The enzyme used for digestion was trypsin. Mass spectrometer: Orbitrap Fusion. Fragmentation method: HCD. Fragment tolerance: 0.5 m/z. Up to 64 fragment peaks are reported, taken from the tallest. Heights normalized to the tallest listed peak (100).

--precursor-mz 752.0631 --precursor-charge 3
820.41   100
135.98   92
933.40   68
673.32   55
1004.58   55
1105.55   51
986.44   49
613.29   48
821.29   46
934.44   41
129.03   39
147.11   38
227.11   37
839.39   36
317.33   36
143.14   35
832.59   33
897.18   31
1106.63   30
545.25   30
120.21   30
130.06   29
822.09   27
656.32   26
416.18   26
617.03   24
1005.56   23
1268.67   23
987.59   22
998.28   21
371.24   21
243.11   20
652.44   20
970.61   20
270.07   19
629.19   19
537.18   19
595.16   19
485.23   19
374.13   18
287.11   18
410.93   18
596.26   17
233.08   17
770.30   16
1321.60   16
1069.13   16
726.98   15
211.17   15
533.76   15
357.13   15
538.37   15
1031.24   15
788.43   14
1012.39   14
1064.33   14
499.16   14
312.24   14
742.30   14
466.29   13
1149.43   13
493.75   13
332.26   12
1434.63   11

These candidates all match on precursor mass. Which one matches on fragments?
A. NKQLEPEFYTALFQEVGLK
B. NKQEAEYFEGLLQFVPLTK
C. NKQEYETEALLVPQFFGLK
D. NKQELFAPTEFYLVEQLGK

The answer is NKQLEPEFYTALFQEVGLK, option A. Counting the matched b and y ions gives 21 for A, 4 for B, 9 for C and 8 for D.

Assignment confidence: 0.99
What each peak is:
820.41  y7+
135.98  Imm-Y
933.40  y8+
673.32  y6+
1004.58  y9+
1105.55  y10+
986.44  b8+
613.29  b5+
821.29  y7+ iso1
934.44  y8+ iso1
129.03  y1-H2O+
147.11  y1+
839.39  b7+
317.33  y3+
1106.63  y10+ iso1
545.25  y5+
656.32  y6-NH3+
416.18  y4+
1005.56  y9+ iso1
1268.67  y11+
987.59  b8+ iso1
371.24  b3+
243.11  b2+
652.44  b11-H2O++
410.93  y7++
1321.60  b11+
466.29  b4-H2O+
1149.43  b9+
493.75  b8++ or y9-H2O++
1434.63  b12+